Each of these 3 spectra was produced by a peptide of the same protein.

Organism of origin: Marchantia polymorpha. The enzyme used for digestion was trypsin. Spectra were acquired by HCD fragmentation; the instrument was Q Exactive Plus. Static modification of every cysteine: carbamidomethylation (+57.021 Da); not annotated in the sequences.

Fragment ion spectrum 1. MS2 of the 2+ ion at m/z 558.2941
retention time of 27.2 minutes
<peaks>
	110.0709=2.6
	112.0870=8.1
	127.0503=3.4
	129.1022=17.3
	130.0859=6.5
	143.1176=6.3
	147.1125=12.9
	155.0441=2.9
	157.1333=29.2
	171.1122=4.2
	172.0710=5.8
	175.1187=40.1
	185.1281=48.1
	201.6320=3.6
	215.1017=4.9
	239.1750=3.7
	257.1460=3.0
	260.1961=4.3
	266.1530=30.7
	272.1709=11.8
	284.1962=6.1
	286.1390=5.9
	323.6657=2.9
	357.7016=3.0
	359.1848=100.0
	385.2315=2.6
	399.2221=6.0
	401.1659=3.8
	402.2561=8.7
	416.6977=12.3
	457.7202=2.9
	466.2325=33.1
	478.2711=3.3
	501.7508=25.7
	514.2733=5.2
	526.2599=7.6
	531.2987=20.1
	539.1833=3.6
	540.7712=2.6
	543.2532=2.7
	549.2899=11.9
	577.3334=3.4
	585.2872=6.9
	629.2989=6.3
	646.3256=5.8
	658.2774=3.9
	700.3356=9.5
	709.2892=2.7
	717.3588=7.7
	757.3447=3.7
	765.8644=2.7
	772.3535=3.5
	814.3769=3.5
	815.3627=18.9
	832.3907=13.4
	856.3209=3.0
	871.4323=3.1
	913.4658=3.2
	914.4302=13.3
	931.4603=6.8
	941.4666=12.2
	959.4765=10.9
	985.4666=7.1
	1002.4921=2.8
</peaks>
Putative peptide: LAVDADEARR
Confidence: 99%
Alternative assignments: -
Peak labels:
- R-NH3 immonium, 112.0870
- internal-AV-CO, 143.1176
- a2, 157.1333
- internal-AV, 171.1122
- y1, 175.1187
- b2, 185.1281
- internal-VD, 215.1017
- b3, 284.1962
- internal-AVD, 286.1390
- y5 2+, 323.6657
- y6 2+, 359.1848
- y3-NH3, 385.2315
- b4, 399.2221
- internal-VDAD, 401.1659
- y3, 402.2561
- y7 2+, 416.6977
- y8-NH3 2+, 457.7202
- y8 2+, 466.2325
- y9 2+, 501.7508
- y4-NH3, 514.2733
- y4, 531.2987
- precursor-H2O 2+, 549.2899
- b6, 585.2872
- y5-NH3, 629.2989
- y5, 646.3256
- y6-NH3, 700.3356
- y6, 717.3588
- y7-H2O, 814.3769
- y7-NH3, 815.3627
- y7, 832.3907
- a9, 913.4658
- y8-NH3, 914.4302
- y8, 931.4603
- b9, 941.4666
- y9-NH3, 985.4666
- y9, 1002.4921

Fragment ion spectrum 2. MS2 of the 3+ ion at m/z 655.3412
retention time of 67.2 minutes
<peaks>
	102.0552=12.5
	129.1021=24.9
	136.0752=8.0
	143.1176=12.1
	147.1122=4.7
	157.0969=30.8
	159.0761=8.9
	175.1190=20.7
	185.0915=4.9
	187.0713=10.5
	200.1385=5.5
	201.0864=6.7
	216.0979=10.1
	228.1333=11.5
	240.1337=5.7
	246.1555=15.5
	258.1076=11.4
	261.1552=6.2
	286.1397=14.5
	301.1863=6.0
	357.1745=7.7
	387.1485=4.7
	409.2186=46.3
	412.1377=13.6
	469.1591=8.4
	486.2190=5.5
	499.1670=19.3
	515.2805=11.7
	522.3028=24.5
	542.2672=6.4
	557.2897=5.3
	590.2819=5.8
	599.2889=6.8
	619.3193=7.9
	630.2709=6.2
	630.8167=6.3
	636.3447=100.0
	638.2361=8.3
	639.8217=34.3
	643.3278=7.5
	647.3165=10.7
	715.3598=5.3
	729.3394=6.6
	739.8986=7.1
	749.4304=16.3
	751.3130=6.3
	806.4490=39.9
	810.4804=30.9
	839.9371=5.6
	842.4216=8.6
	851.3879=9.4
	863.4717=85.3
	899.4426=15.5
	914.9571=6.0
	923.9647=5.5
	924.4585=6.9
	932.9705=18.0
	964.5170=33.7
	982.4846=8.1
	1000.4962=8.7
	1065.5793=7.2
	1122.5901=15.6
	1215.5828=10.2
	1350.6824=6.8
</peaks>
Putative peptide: VGEAEKDLGTTGGINLYAR
Confidence: 99%
Alternative assignments: -
Peak labels:
- E immonium, 102.0552
- a2, 129.1021
- Y immonium, 136.0752
- b2, 157.0969
- internal-GT, 159.0761
- y1, 175.1190
- internal-GE, 187.0713
- internal-IN-CO, 200.1385
- internal-EA, 201.0864
- internal-TGG, 216.0979
- internal-IN, 228.1333
- y2, 246.1555
- internal-GEA, 258.1076
- b3, 286.1397
- b4, 357.1745
- internal-GEAE, 387.1485
- y3, 409.2186
- b5, 486.2190
- y4, 522.3028
- b11-H2O 2+, 542.2672
- b13-H2O 2+, 599.2889
- y5-NH3, 619.3193
- y5, 636.3447
- b7, 729.3394
- y14 2+, 739.8986
- y6, 749.4304
- y7, 806.4490
- y16 2+, 839.9371
- b8, 842.4216
- y8, 863.4717
- b9, 899.4426
- y18-H2O 2+, 923.9647
- y18-NH3 2+, 924.4585
- y18 2+, 932.9705
- y9, 964.5170
- b10-H2O, 982.4846
- b10, 1000.4962
- y10, 1065.5793
- y11, 1122.5901
- b13, 1215.5828
- y13, 1350.6824

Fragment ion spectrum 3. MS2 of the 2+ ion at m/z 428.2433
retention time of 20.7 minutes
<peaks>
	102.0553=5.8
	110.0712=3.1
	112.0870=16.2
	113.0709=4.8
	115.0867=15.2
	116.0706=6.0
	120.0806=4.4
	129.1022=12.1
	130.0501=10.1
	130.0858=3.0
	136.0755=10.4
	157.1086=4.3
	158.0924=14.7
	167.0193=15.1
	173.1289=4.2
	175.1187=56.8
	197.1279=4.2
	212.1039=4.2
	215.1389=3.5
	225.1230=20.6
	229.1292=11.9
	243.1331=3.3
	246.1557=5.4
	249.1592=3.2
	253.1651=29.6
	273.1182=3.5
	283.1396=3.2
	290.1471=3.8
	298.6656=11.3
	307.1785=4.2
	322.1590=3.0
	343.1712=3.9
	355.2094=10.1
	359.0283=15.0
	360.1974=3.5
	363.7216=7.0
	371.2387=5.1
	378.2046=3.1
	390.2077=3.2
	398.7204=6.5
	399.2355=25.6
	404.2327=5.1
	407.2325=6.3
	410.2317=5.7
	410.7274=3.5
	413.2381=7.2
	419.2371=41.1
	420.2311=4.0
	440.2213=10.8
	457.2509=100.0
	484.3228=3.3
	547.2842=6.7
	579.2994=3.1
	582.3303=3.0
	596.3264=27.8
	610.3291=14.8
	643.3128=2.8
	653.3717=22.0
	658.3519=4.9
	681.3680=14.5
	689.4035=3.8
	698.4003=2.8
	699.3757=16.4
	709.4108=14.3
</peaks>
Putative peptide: [Acetyl]-SLRPNAR
Confidence: 99%
Alternative assignments: -
Peak labels:
- a1, 102.0553
- R-NH3 immonium, 112.0870
- b1, 130.0501
- y1-H2O, 157.1086
- y1-NH3, 158.0924
- y1, 175.1187
- internal-PN, 212.1039
- a2, 215.1389
- b2-H2O, 225.1230
- y4 2+, 229.1292
- b2, 243.1331
- y2, 246.1557
- internal-PNA, 283.1396
- y5-NH3 2+, 298.6656
- y5 2+, 307.1785
- y3-NH3, 343.1712
- y6-NH3 2+, 355.2094
- y3, 360.1974
- y6 2+, 363.7216
- a3, 371.2387
- b3, 399.2355
- precursor-H2O 2+, 419.2371
- y4-NH3, 440.2213
- y4, 457.2509
- y5-NH3, 596.3264
- b5, 610.3291
- a6, 653.3717
- b6, 681.3680
- y6-NH3, 709.4108

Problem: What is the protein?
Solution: Importin subunit alpha (AXG93_154s1720, A0A176VIB3).

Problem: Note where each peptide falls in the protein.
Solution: SLRPNAR (2-8), LAVDADEARR (18-27), VGEAEKDLGTTGGINLYAR (442-460).

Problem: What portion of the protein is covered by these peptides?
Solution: Coverage by residue: 36 of 531 (7%).